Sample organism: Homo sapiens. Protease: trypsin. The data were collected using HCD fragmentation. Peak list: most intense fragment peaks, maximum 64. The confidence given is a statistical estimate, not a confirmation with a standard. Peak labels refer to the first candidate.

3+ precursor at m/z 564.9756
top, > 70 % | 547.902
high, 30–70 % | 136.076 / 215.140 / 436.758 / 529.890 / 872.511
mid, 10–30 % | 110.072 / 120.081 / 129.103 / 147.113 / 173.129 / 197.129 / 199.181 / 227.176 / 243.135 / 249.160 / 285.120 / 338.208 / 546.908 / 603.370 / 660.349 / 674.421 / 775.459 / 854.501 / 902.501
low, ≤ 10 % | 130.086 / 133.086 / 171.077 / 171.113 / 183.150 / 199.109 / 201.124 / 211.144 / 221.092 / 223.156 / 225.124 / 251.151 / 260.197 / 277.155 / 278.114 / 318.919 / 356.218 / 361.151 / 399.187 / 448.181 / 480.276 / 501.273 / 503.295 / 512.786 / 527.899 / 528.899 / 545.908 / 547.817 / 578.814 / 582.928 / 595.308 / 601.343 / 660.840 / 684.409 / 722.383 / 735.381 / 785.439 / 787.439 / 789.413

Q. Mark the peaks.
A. {"147.113": "y(1) +K", "260.197": "y(2) +L", "603.370": "y(5) +ETI", "775.459": "y(7) +TA", "872.511": "y(8) +P", "436.758": "y(8) 2+", "480.276": "y(9) 2+ +S", "243.135": "b(2) +EL", "356.218": "b(3) +L", "129.103": "y(1)-H2O", "130.086": "y(1)-NH3", "854.501": "y(8)-H2O", "578.814": "y(12)-H2O 2+", "660.349": "y(13)-H2O 2+", "660.840": "y(13)-NH3 2+", "225.124": "b(2)-H2O", "338.208": "b(3)-H2O", "501.273": "b(4)-H2O", "215.140": "a(2)", "171.113": "int. PT-CO", "199.109": "int. PT", "199.181": "int. LL-CO", "221.092": "int. YG", "227.176": "int. LL", "249.160": "int. LY-CO", "277.155": "int. LY", "278.114": "int. YGG", "399.187": "int. PTAE", "136.076": "Imm-Y"}

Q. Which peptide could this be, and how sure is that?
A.
- ELLYGGTSPTAETILK	very strong

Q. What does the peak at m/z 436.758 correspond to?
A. m/z 436.758, ion y(8) 2+, the last 8 residues (PTAETILK), charge 2+.

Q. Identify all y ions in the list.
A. y1, y2, y5, y7, y8 and y9.

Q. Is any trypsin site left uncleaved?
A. No, none.

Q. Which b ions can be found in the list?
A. b2 and b3.